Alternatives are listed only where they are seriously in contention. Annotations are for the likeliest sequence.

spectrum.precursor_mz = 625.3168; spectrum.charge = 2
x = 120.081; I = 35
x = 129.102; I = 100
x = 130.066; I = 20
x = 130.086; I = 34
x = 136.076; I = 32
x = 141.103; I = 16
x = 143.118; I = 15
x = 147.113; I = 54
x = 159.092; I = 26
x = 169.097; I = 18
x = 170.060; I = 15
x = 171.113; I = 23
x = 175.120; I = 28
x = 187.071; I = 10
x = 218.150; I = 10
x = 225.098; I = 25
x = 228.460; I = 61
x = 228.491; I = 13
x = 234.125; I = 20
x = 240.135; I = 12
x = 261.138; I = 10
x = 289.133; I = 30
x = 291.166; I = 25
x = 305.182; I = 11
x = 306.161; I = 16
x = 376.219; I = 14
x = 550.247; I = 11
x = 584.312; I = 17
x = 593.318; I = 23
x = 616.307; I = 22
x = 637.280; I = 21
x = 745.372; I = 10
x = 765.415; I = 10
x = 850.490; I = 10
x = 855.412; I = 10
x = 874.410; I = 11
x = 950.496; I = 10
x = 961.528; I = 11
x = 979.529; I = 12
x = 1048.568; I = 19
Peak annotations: {"147.113": "y1 +K", "218.150": "y2 +A", "305.182": "y3 +S", "376.219": "y4 +A", "765.415": "y7 +FIE", "225.098": "b2 +HS", "745.372": "b6", "874.410": "b7 +E", "129.102": "y1-H2O", "130.086": "y1-NH3", "1048.568": "y10-CH4SO", "593.318": "parent-CH4SO++", "616.307": "parent-H2O++", "120.081": "F immonium"}
Candidates:
* HSM[Oxidation]LFIEASAK, secure
PTMs: oxidation on M3; Molecular formula: C55H88N14O17S; Monoisotopic mass: 1248.6173 Da; Error: +1.4 ppm; Bonds covered: 7 of 10; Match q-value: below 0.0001; Species: Homo sapiens; Precursor neutral mass: 1248.619 Da; Residues whose order the peaks leave open: H1-S2, M3-L4, F5-I6

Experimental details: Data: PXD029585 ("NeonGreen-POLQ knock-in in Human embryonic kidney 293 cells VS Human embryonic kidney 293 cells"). The sample is from Homo sapiens. Experimental condition: strain: HEK-293T; material: nuclear extract; extract: mNeonGreen-Trap immunoprecipitation. Proteolysis was carried out with trypsin. Instrument: Orbitrap Exploris 480; fragmentation: HCD.